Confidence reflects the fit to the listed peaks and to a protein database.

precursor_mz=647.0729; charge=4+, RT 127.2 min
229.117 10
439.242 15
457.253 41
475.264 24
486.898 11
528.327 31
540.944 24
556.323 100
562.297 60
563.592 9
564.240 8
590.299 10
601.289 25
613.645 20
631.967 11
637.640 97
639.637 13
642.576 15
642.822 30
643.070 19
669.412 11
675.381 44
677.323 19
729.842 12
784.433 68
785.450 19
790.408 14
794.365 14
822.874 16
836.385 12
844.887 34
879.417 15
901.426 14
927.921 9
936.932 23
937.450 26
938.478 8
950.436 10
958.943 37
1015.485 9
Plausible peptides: {"RGGVSVIDLTELC(cam)PIFDISGTAAR and a calcium ion in place of two protons (+37.947 Da), position not fixed by the fragments": 0.40, "anything else": 0.60}
Identified fragments: y5+ = 475.26, y6+ = 562.30, y7+ = 675.38, y13++ = 729.84, y14++ = 794.37, y15++ = 844.89, y16++ = 901.43, y17++ = 958.94, y18++ = 1015.49, b5+ = 457.25, b6+ = 556.32, b7+ = 669.41, b8+ = 784.43, y17-NH3++ = 950.44, b5-H2O+ = 439.24, a6+ = 528.33, prec-H2O++++ = 642.58, prec-NH3++++ = 642.82, internal ID = 229.12, prec-NH3++++ isotope = 643.07

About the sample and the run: Cleaved with trypsin. The peptides were measured on Q Exactive.